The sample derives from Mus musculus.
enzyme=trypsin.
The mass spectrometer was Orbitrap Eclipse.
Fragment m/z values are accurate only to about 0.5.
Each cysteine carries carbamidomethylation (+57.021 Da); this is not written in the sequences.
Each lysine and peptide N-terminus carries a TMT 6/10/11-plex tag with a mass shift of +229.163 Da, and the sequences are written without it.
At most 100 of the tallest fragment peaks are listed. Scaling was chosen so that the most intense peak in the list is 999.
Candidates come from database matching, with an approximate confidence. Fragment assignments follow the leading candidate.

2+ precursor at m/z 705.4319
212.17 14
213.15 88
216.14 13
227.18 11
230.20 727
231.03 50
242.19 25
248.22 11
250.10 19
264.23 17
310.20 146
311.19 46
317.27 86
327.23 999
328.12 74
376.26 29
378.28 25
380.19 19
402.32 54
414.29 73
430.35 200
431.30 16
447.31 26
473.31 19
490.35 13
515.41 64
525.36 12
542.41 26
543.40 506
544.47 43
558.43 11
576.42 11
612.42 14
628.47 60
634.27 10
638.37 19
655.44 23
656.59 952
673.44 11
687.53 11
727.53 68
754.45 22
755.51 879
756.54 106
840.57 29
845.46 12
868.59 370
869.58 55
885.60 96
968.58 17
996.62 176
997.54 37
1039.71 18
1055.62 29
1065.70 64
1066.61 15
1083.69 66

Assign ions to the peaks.
y2 +PN at 230.20, y3 +P at 327.23, y4 +S at 414.29, y5 +Q at 542.41, y6 +L at 655.44, y7 +V at 754.45, b1 +S at 317.27, b2 +L at 430.35, b3 +L at 543.40, b4 +L at 656.59, b5 +V at 755.51, b6 +L at 868.59, b7 +Q at 996.62, b8 +S at 1083.69, y2-NH3 at 213.15, y3-NH3 at 310.20, b8-H2O at 1065.70, a2 at 402.32, a3 at 515.41, a4 at 628.47, a5 at 727.53, a6 at 840.57, b2 isotope at 431.30, b3 isotope at 544.47, b5 isotope at 756.54, b6 isotope at 869.58, b7 isotope at 997.54, b8-H2O isotope at 1066.61

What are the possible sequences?
SLLLVLQSPPN, 0.99

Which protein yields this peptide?
Alpha-mannosidase 2C1 (Man2c1, Q91W89), residues 1029 to 1039.

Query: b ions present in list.
b1, b2, b3, b4, b5, b6, b7 and b8.

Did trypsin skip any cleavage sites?
No missed sites.